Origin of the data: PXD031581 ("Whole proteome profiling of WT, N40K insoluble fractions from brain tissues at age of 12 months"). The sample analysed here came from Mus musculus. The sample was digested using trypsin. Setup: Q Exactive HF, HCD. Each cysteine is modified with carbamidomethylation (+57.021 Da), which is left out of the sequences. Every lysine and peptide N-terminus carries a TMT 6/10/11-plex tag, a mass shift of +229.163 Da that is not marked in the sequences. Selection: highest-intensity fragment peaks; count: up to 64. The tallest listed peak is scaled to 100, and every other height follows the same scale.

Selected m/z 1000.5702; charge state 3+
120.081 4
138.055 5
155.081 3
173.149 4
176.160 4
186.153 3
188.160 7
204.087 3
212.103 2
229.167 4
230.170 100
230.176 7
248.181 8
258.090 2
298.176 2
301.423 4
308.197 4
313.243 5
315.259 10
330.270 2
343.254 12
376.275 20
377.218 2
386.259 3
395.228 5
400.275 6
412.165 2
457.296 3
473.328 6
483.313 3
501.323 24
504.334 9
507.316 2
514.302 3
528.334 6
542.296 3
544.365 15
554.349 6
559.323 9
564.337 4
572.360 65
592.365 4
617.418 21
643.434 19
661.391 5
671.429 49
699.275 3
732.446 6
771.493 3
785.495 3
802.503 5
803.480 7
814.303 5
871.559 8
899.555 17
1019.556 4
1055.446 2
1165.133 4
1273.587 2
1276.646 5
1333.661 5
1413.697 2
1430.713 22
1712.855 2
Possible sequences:
* LGTAVPPISFKPGPCSEADLQK (confidence 99%)
Mods: only the fixed ones
Monoisotopic mass: 2998.6770 Da
Share of listed intensity explained: 80%
Bond coverage: 14 of 21
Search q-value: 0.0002
Protein: LIM domain only 7 (Lmo7, A0AAQ4VMW3)
Position in protein: 598-619
Order taken from the database: P6-K11, P14-C15, S16-E17
Fragment ions: 376.28: y1, 504.33: y2, 617.42: y3, 732.45: y4, 803.48: y5, 1019.56: y7, 1276.65: y9, 1333.66: y10, 1430.71: y11, 1165.13: y17²⁺, 343.25: b1, 400.28: b2, 501.32: b3, 572.36: b4, 671.43: b5, 785.50: b11²⁺, 1413.70: y11-NH3, 483.31: b3-H2O, 554.35: b4-H2O, 315.26: a1, 473.33: a3, 544.37: a4, 643.43: a5, 155.08: internal PG, 258.09: internal PC, 298.18: internal PIS, 308.20: internal PPI, 395.23: internal PPIS, 412.17: internal PGPC, 542.30: internal PPISF, 592.37: internal SFK, 802.50: internal PISFK, 899.56: internal PPISFK, 120.08: F immonium, 230.17: cleaved tag